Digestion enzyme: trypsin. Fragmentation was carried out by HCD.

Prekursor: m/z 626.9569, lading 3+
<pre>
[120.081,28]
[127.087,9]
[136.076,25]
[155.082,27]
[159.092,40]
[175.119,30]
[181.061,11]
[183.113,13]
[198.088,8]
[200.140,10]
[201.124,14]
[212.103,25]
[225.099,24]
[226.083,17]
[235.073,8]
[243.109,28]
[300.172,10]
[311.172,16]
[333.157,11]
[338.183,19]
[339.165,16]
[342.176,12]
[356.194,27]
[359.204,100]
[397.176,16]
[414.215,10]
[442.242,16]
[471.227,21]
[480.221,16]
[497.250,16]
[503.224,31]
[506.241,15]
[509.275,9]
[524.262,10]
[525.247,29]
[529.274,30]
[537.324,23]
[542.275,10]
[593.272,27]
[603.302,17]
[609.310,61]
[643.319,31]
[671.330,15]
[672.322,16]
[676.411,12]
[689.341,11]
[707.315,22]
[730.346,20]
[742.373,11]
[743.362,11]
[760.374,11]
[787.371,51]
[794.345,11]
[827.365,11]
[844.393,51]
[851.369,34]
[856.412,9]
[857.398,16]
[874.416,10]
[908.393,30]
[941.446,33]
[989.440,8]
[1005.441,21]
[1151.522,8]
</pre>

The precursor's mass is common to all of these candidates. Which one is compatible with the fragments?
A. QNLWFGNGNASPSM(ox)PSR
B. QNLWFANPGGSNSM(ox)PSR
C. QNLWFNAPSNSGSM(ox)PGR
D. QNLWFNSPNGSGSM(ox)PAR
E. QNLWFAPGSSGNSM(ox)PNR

Candidate B. Matched fragment ions of the b and y series: 8 for A, 16 for B, 10 for C, 6 for D and 6 for E.

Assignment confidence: confident, 99%
Fragment matches: y(1) at 175.119; y(3) at 359.204; y(4) at 506.241; y(5) at 593.272; y(6) at 707.315; y(7) at 794.345; y(8) at 851.369; y(9) at 908.393; y(10) at 1005.441; y(10)^2 at 503.224; b(2) at 243.109; b(3) at 356.194; b(4) at 542.275; b(5) at 689.341; b(6) at 760.374; b(7) at 874.416; y(3)-NH3 at 342.176; y(4)-CH4SO at 442.242; y(5)-CH4SO at 529.274; y(6)-CH4SO at 643.319; y(7)-CH4SO at 730.346; y(8)-CH4SO at 787.371; y(9)-CH4SO at 844.393; y(10)-CH4SO at 941.446; y(10)-CH4SO^2 at 471.227; b(2)-H2O at 225.099; b(2)-NH3 at 226.083; b(3)-H2O at 338.183; b(3)-NH3 at 339.165; b(4)-H2O at 524.262; b(4)-NH3 at 525.247; b(5)-H2O at 671.330; b(5)-NH3 at 672.322; b(6)-H2O at 742.373; b(7)-H2O at 856.412; b(7)-NH3 at 857.398; int PG-CO at 127.087; int PG at 155.082; int NP at 212.103; int SM(ox) at 235.073; int LW at 300.172; int FAN at 333.157; int NLW at 414.215; imm F at 120.081; imm W at 159.092